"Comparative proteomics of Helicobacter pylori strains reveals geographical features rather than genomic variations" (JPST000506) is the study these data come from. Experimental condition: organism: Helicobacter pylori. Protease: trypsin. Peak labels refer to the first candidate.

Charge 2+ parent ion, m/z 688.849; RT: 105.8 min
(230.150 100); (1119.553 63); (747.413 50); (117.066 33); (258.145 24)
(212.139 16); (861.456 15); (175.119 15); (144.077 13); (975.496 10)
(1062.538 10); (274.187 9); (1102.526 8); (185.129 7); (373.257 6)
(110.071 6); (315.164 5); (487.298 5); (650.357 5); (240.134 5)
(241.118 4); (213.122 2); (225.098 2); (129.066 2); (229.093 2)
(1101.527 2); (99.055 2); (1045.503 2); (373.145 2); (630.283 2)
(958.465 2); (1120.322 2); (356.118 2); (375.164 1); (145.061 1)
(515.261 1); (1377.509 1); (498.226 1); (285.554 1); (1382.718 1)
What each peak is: 175.12 y(1), 274.19 y(2), 373.26 y(3), 487.30 y(4), 650.36 y(5), 747.41 y(6), 861.46 y(7), 975.50 y(8), 1062.54 y(9), 1119.55 y(10), 145.06 b(1), 258.15 b(2), 315.16 b(3), 630.28 b(6), 958.47 y(8)-NH3, 1045.50 y(9)-NH3, 1102.53 y(10)-NH3, 240.13 b(2)-H2O, 498.23 b(5)-H2O, 117.07 a(1), 230.15 a(2), 229.09 int(NN), 373.15 int(GSNN), 375.16 int(NPY)
Leading candidate: (cam)-SLGSNNPYNVVR (prob. 0.75); else none of these (prob. 0.25)